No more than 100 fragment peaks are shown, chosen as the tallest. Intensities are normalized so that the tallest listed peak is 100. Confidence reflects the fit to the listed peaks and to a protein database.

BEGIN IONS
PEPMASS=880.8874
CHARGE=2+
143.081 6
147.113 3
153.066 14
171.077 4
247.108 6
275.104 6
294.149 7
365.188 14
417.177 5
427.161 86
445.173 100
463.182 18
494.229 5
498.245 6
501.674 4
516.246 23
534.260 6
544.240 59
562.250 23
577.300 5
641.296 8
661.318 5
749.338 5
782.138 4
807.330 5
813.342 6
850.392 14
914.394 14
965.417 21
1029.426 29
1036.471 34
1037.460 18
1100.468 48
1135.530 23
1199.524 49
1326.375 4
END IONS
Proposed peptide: (pyro)-QYSTVVADTGDFEAM(ox)K (0.99)
Modified residues: cyclisation to pyroglutamate on the N-terminus and oxidation on M15; Formula: C76H113N17O29S; Calculated monoisotopic mass: 1759.7611 Da; Precursor mass error: -0.5 ppm; Backbone bonds with an ion: 12 of 15; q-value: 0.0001
Peak assignments:
- 147.113: y1
- 294.149: y2
- 365.188: y3
- 494.229: y4
- 641.296: y5
- 813.342: y7
- 914.394: y8
- 1029.426: y9
- 1100.468: y10
- 1199.524: y11
- 275.104: b2
- 463.182: b4
- 562.250: b5
- 661.318: b6
- 577.300: y5-CH4SO
- 850.392: y8-CH4SO
- 965.417: y9-CH4SO
- 1135.530: y11-CH4SO
- 445.173: b4-H2O
- 544.240: b5-H2O
- 247.108: a2
- 534.260: a5

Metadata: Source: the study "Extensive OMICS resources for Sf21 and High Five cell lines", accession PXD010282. Species in the dataset: Spodoptera frugiperda and Trichoplusia ni. Sample conditions: strain: High Five; material: cells; extract: tryptic peptides, high pH reversed-phase prefractionated; method: MaxQuant Andromeda peak list, HCD FTMS. The peptides come from proteins digested with trypsin. Peaks come from MaxQuant's processed lists, in which most multiply charged fragments are given as 1+.